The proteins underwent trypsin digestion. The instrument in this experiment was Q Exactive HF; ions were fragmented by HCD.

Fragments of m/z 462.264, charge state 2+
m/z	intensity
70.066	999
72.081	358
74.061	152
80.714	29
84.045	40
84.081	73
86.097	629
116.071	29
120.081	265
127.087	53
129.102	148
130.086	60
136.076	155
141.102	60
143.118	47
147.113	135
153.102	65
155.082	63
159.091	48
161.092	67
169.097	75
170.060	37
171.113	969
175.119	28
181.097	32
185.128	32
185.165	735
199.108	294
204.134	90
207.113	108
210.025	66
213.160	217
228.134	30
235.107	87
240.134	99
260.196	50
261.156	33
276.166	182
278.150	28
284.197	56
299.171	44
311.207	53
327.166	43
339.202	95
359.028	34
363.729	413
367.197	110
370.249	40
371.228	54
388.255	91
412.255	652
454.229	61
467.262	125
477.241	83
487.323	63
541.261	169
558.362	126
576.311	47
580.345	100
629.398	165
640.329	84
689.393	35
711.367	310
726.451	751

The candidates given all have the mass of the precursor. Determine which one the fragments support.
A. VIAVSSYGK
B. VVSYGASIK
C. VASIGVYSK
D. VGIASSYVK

Option: A; peptide: VIAVSSYGK.

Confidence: 99%
Fragment annotation:
- y1, 147.113
- y2, 204.134
- y3, 367.197
- y4, 454.229
- y5, 541.261
- y6, 640.329
- y7, 711.367
- b2, 213.160
- b3, 284.197
- y1-H2O, 129.102
- y1-NH3, 130.086
- a2, 185.165
- int IAVS, 371.228
- imm V, 72.081
- imm K-NH3, 84.081
- imm L/I, 86.097
- imm Y, 136.076